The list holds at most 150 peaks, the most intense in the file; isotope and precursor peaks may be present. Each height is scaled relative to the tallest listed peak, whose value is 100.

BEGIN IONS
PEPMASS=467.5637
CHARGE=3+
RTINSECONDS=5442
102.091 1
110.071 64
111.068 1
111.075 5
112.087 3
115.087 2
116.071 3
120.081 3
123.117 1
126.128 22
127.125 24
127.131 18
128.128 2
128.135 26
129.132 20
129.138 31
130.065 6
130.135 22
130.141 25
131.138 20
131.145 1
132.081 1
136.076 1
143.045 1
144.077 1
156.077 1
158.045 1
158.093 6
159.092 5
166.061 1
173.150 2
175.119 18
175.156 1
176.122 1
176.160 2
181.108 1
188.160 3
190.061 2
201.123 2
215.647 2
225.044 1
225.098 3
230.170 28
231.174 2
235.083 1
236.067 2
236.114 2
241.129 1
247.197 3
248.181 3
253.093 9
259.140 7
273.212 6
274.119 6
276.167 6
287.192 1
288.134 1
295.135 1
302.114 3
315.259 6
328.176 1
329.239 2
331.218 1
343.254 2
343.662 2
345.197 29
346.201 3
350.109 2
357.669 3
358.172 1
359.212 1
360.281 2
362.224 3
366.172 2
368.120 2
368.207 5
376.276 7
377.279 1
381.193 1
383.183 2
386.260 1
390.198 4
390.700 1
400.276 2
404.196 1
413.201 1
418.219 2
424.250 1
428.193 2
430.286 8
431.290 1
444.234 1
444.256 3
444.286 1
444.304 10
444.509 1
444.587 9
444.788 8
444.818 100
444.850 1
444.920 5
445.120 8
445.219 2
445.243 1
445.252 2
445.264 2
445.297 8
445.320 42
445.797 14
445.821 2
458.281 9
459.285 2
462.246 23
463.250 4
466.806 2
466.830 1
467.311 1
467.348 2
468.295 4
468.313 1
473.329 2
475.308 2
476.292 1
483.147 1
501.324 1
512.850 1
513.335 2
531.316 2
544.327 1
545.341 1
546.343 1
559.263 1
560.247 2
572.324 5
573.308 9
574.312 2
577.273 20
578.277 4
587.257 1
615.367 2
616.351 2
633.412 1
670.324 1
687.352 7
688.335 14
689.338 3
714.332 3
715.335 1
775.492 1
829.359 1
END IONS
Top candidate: (tmt)-DINDHDWTR (prob. 0.99)
Molecular formula: C57[13C]4H90N17[15N]O20
Calculated monoisotopic mass: 1399.6683 Da
Explained intensity: 54%
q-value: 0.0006
From protein: Semenogelin-2 (SEMG2, Q02383)
Protein positions: 72-80
Neutral mass: 1399.669 Da
Termini: one end was not made by the enzyme
Identified fragments: y1 +R (175.119); y2 +T (276.167); y3 +W (462.246); y4 +D (577.273); y5 +H (714.332); y5^2 (357.669); y6 +D (829.359); b1 +(tmt)-D (345.197); b2 +I (458.281); b3 +N (572.324); b4 +D (687.352); y1-NH3 (158.093); y2-NH3 (259.140); y3-H2O (444.234); y3-NH3 (445.219); y4-H2O (559.263); y4-NH3 (560.247); b4-NH3 (670.324); b5-NH3^2 (404.196); a2 (430.286); a3 (544.327); int. DHD (368.120); immonium H (110.071); immonium R-NH3 (112.087); immonium W (159.092); cleaved tag (230.170); tag reporter (126.128); tag reporter (127.125); tag reporter (127.131); tag reporter (128.128); tag reporter (128.135); tag reporter (129.132); tag reporter (129.138); tag reporter (130.135); tag reporter (130.141); tag reporter (131.138); tag reporter (131.145); immonium H M+1 (111.075); y1 M+1 (176.122); cleaved tag M+1 (231.174); b1 M+1 (346.201); y5^2 M+1 (358.172); a2 M+1 (431.290); b2 M+1 (459.285); y3 M+1 (463.250); y4 M+1 (578.277); y5 M+1 (715.335)

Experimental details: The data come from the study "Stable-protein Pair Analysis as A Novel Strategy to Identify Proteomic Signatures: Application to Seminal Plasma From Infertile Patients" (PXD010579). The analysed material came from Homo sapiens. The study sought seminal plasma proteome signatures of infertile men grouped by semen parameters (normozoospermic, asthenozoospermic, oligozoospermic, azoospermic; 4 each). It used TMT 10-plex quantification in two multiplex pools, each with 8 patient samples plus a pooled internal control, and analysed stable-protein pairs. The single deposited run is one multiplexed pool mixing several patient groups. Recorded for this sample: material: seminal plasma. Proteins were proteolysed with trypsin. The mass spectrometer used was LTQ Orbitrap Velos, with HCD as the fragmentation method.